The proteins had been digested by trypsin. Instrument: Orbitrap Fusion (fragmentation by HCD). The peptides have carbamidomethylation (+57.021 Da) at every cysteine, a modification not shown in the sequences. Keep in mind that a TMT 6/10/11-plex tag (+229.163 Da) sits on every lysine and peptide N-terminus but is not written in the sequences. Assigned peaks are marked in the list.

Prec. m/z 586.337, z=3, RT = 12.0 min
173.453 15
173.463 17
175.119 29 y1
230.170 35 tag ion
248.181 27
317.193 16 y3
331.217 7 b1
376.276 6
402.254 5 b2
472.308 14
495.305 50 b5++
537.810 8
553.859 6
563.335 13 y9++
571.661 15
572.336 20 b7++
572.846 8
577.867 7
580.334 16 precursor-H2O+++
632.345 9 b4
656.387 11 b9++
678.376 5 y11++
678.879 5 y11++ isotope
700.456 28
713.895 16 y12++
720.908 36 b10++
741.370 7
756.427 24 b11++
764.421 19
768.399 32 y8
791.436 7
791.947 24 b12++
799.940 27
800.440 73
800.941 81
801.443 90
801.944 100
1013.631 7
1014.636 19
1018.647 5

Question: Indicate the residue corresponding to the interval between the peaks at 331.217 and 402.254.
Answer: Here the gap is 71.037, a match for alanine (A) with its residue mass of 71.037.

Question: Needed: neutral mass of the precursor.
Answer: The calculation (m/z − 1.00728) × 3 returns 1755.989 Da.

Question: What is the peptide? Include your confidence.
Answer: TATEKPGPAEAAR
Match confidence: 99%

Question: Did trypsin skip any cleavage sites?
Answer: No missed cleavages.

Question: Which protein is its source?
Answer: NADPH:adrenodoxin oxidoreductase, mitochondrial (FDXR, P22570), residues 283 to 295.

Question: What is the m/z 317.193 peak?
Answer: The ion y3 accounts for m/z 317.193: the last 3 residues (AAR), charge 1+.

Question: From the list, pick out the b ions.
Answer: b1, b2, b4, b5, b7, b9, b10, b11 and b12.